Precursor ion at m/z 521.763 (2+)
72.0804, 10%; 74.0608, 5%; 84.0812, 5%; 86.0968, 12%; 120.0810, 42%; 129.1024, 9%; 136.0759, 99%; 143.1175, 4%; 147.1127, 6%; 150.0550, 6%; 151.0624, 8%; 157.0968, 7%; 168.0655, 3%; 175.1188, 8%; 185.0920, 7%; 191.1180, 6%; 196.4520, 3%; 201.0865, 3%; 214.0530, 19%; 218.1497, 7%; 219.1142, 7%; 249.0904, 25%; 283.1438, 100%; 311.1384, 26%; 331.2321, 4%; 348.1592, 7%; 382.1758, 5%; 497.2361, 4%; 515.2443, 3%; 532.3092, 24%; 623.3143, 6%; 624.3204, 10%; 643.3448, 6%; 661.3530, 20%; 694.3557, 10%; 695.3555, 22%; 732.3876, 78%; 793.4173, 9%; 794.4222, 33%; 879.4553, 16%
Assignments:
y1+	147.1127
y2+	218.1497
y3+	331.2321
y6+	532.3092
y7+	661.3530
y8+	732.3876
y9+	879.4553
b2+	311.1384
b3+	382.1758
y1-H2O+	129.1024
y7-H2O+	643.3448
a2+	283.1438
internal FA-CO	191.1180
internal AE	201.0865
internal FA	219.1142
imm. K-NH3	84.0812
imm. L/I	86.0968
imm. F	120.0810
imm. Y	136.0759
Proposed peptide: YFAEGGSLAK
How sure: 0.99
Lower-ranked matches: none in contention
Mods: none
Chemical formula: C48H71N11O15
Calculated mass: 1041.5131 Da
Matched intensity: 70%
Cleavages seen: 7 of 9
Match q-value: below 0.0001
Protein match: Uncharacterized protein (SMACR_04869, A0A8S9A0G9)
Position in protein: 196-205
Protein's organism: Sordaria macrospora
Observed mass: 1041.511 Da
Apparently also in the isolation window: TM[Oxidation]VATFAER, charge 2, m/z 521.26; its peaks: y1+ 175.1188, b2+ 249.0904, b3+ 348.1592, y5+ 623.3143, y6+ 694.3557, y7+ 793.4173

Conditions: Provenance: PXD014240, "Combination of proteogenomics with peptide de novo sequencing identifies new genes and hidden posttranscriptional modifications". The sample comes from Sordaria macrospora. Conditions of this sample: strain: R19027 (wild type); genotype: wild type; genome: PRJNA391581; material: mycelium; time: 7 days; medium: BMM liquid medium; method: trypsin digestion, pH 8. The proteins were cleaved with trypsin.